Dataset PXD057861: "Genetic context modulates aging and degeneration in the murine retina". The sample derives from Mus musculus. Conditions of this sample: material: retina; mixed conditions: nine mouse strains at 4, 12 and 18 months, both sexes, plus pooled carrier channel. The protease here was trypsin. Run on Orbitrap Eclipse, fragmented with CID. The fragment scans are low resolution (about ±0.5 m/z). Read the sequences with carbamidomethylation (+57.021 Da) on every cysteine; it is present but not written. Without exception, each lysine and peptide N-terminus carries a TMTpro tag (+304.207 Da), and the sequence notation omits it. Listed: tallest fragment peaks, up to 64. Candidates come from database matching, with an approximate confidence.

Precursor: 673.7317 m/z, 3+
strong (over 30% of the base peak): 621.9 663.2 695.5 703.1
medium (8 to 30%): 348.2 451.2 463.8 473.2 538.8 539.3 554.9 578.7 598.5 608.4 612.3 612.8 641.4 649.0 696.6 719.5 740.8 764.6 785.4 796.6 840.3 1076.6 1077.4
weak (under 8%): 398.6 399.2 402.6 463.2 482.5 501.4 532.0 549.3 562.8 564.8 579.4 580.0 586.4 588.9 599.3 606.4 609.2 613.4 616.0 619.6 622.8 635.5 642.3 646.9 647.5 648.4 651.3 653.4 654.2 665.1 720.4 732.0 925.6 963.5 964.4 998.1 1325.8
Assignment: EATLPFLFTPFK, very high
Mods: only the fixed ones
Calculated monoisotopic mass: 2018.1738 Da
Error: -0.3 ppm
Intensity explained: 47%
Bonds covered: 7 of 11
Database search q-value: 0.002
Protein match: GPI ethanolamine phosphate transferase 1 (Pign, Q9R1S3)
Residues: 380-391
Protein's organism: Mus musculus
Measured neutral mass: 2018.173 Da
Peak labels: y2 (598.5); y3 (695.5); y3 2+ (348.2); y4 (796.6); b3 (606.4); b4 (719.5); b6 (963.5); b6 2+ (482.5); b7 (1076.6); b7 2+ (538.8); b8 2+ (612.3); b9 2+ (663.2); y5-H2O (925.6); b6-H2O 2+ (473.2); b11 2+ or y11-NH3 2+ (785.4); y3 M+1 (696.6); b4 M+1 (720.4)